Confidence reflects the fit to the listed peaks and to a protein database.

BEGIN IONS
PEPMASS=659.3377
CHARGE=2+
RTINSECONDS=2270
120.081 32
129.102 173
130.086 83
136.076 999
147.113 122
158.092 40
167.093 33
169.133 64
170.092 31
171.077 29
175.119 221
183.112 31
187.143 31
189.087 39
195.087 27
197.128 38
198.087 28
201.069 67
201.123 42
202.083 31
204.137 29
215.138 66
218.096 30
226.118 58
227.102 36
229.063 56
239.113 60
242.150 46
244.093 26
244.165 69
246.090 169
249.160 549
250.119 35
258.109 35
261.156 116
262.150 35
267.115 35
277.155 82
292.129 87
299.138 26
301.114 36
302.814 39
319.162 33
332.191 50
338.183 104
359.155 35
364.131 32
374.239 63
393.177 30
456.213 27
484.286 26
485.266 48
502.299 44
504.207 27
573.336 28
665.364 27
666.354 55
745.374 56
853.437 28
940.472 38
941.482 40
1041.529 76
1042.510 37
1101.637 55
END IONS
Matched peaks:
147.113  y1 +K
261.156  y2 +N
374.239  y3 +L
502.299  y4 +Q
665.364  y5 +Y
853.437  y7 +ST
940.472  y8 +S
1041.529  y9 +T
277.155  b2 +YI
129.102  y1-H2O
130.086  y1-NH3
484.286  y4-H2O
485.266  y4-NH3
249.160  a2
171.077  internal TS-H2O
187.143  internal IT-CO
189.087  internal TS
197.128  internal IT-H2O
215.138  internal IT
242.150  internal QL
292.129  internal YQ
393.177  internal TYQ
136.076  imm. Y
941.482  y8+i
Assignment: YITSSTYQLNK [99%]
Modified residues: none
Chemical formula: C59H92N14O20
Mass error: -0.3 ppm
Bond coverage: 8 of 10
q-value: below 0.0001
Protein's organism: Proteus mirabilis
Observed mass: 1316.661 Da
Order not shown by the fragments: Y1-I2, S5-T6

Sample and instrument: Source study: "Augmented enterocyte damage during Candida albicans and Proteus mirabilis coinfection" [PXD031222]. Organisms in this study: Candida albicans and Proteus mirabilis HI4320. Sample details: strain: HI4320; medium: KBM cell culture medium; treatment: none (unconditioned medium); time: 5 h. Enzyme: trypsin. Instrument used: Q Exactive HF.